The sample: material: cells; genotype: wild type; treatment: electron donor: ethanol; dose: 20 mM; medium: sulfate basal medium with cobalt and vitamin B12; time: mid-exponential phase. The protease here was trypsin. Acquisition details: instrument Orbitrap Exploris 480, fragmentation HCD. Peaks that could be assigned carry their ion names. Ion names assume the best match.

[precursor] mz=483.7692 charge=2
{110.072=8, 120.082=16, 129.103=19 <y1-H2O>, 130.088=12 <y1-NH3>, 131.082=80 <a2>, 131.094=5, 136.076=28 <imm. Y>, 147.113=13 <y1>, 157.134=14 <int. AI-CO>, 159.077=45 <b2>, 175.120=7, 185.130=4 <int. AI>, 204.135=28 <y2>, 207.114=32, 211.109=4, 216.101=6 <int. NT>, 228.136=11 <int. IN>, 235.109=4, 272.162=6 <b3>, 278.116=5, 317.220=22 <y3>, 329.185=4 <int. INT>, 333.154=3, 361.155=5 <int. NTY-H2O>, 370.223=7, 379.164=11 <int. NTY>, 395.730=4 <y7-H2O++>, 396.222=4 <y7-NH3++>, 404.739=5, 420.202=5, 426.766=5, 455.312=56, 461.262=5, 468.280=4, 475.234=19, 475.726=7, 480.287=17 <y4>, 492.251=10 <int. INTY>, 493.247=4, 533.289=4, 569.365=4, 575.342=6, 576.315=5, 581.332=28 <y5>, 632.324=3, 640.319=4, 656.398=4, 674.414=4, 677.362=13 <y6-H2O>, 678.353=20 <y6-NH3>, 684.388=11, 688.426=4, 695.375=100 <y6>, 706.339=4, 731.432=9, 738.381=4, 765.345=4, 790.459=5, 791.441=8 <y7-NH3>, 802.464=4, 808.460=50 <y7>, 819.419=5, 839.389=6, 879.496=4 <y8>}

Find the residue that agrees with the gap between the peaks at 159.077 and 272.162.
With a residue mass of 113.084, leucine or isoleucine (L/I) matches the gap of 113.085.

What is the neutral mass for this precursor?
965.524 Da; that is (m/z − 1.00728) times 2.

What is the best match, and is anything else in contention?
SAINTYLGK (99%)